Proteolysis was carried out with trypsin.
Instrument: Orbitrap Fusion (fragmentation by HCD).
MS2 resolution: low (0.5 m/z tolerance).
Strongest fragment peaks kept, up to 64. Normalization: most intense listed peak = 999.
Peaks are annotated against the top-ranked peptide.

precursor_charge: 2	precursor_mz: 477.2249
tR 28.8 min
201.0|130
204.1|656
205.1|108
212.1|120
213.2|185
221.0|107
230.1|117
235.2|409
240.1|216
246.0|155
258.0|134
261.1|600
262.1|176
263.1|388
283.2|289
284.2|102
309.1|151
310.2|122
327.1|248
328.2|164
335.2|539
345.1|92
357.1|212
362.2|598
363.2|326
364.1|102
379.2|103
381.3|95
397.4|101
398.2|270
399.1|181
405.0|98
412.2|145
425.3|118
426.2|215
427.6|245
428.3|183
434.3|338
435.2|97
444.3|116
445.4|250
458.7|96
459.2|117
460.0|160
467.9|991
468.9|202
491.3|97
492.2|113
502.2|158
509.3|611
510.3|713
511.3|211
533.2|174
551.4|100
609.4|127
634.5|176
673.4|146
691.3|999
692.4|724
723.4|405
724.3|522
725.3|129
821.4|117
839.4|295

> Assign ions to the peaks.
204.1 = y2 +GK, 335.2 = y3 +M, 434.3 = y4 +V, 533.2 = y5 +V, 634.5 = y6 +T, 691.3 = y7 +G, 263.1 = b2 +DM[Oxidation], 821.4 = y8-NH3, 502.2 = b5-H2O, 235.2 = a2, 467.9 = precursor-H2O++, 435.2 = y4 iso1

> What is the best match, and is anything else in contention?
DM[Oxidation]GTVVMGK, 99%

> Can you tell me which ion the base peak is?
m/z 691.3 is y7: the last 7 residues (GTVVMGK), charge 1+.

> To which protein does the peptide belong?
T10O22.4 (Q9LM39), residues 379 to 387 (shared; other genes: 4).

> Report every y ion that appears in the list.
y2, y3, y4, y5, y6 and y7.

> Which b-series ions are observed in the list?
b2.